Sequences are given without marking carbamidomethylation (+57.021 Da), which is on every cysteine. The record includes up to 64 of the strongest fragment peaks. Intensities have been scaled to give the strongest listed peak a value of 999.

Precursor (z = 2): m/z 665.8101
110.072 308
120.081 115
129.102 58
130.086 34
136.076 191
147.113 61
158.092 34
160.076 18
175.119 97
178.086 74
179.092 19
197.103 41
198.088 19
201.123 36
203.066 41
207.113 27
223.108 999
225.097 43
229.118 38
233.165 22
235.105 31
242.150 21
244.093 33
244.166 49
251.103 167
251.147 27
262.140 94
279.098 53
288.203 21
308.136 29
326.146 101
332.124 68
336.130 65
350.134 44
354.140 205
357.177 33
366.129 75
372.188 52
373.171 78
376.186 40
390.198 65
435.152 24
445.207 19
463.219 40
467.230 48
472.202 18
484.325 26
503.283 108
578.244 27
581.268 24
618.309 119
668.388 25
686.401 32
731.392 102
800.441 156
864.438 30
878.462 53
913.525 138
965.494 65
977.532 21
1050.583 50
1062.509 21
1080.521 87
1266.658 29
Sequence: SYDSFIDLQDK (confidence 99%)
PTMs: none
Chemical formula: C59H87N13O22
Matched intensity: 62%
Cleavage: one end was not made by the enzyme
Order not fixed by the main ion series: S1-Y2
Peak annotations:
223.108	a2
136.076	Imm-Y
251.103	b2
618.309	y5
120.081	Imm-F
503.283	y4
731.392	y6
262.140	y2
1080.521	y9
373.171	y3-NH3
366.129	b3
332.124	int(DSF-H2O)
390.198	y3
965.494	y8
147.113	y1
129.102	y1-H2O
878.462	y7
279.098	int(YD)
372.188	y3-H2O
350.134	int(DSF)
203.066	int(DS)
463.219	int(DSFI)
376.186	int(FID)
229.118	int(ID)
201.123	int(ID-CO)
130.086	y1-NH3
244.093	int(QD)
357.177	int(DLQ)
435.152	b4-H2O
1062.509	y9-H2O
242.150	int(LQ)
472.202	int(DLQD)

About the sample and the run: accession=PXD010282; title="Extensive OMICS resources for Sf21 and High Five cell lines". Species in the dataset: Spodoptera frugiperda and Trichoplusia ni. Experimental condition: strain: Sf21; material: cells; extract: tryptic peptides, high pH reversed-phase prefractionated; method: MaxQuant Andromeda peak list, HCD FTMS. The sample was digested using trypsin. The software merged each recognised isotope cluster into one peak at charge 1.